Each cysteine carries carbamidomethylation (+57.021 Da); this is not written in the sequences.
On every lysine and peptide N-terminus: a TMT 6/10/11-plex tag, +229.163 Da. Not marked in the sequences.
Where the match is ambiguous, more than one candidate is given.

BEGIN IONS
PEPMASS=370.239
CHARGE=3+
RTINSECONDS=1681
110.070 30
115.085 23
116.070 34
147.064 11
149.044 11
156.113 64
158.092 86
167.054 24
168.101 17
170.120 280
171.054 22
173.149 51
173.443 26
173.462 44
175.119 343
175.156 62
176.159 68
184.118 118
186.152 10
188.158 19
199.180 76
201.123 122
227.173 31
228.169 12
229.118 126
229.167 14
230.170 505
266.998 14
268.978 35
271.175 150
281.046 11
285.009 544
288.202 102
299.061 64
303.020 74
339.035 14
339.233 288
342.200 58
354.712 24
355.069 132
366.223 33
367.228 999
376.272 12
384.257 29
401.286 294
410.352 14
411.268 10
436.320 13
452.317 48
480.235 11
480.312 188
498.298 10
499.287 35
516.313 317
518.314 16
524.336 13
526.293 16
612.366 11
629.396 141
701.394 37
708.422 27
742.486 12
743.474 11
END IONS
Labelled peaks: imm. H (110.070), y1-NH3 (158.092), y1 (175.119), b1++ (184.118), LL-CO internal (199.180), LD-CO internal (201.123), LL internal (227.173), LD internal (229.118), cleaved tag (230.170), y2-NH3 (271.175), y2 (288.202), a1 (339.233), LLD internal (342.200), b4++ (354.712), b1 (367.228), y3-NH3 (384.257), y3 (401.286), a2 (452.317), b2 (480.312), y4-H2O (498.298), y4-NH3 (499.287), y4 (516.313), y5-NH3 (612.366), y5 (629.396), b4 (708.422), y6 (742.486)
Candidate sequences: {"HLLDLIR": "50%", "HLLDLLR": "50%"}
Leucine and isoleucine cannot be told apart here.
Observed mass: 1107.695 Da

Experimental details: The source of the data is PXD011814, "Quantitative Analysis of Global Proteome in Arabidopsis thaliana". Material from Arabidopsis thaliana was analysed. Conditions of this sample: material: seedling. Digestion of the proteins employed trypsin. MS/MS on Q Exactive, fragmentation by HCD.